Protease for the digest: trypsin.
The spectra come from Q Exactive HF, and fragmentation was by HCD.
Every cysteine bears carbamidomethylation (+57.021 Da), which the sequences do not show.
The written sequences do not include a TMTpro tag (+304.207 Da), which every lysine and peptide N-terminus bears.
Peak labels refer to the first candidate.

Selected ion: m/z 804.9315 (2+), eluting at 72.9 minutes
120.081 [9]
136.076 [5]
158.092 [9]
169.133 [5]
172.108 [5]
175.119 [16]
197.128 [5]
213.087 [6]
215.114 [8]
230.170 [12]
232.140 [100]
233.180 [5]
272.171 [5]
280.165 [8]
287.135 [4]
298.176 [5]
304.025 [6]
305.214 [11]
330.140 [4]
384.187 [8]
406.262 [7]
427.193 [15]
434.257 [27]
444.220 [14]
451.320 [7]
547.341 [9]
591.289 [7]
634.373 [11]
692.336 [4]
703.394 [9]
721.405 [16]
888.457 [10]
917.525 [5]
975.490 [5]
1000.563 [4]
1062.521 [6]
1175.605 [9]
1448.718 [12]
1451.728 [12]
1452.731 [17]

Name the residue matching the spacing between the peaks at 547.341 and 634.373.
It works out to 87.032, which fits serine (S) (residue mass 87.032).

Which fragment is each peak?
120.081 = F immonium, 158.092 = y1-NH3, 169.133 = internal PV-CO, 175.119 = y1, 197.128 = internal PV, 213.087 = internal PD, 215.114 = y2-NH3, 232.140 = y2, 280.165 = internal PVT-H2O, 298.176 = internal PVT, 305.214 = whole tag, 330.140 = y3-NH3, 406.262 = a1, 427.193 = y4-NH3, 434.257 = b1, 444.220 = y4, 547.341 = b2, 591.289 = y5, 634.373 = b3, 692.336 = y6, 703.394 = b4-H2O, 721.405 = b4, 888.457 = y8, 917.525 = b6, 975.490 = y9, 1000.563 = b7-H2O, 1062.521 = y10, 1175.605 = y11

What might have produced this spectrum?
{"ELSSPVTFPDGR": "very high, 99%"}

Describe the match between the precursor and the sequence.
theoretical_mz=804.9313; error=+0.3 ppm.

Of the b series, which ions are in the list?
b1, b2, b3, b4 and b6.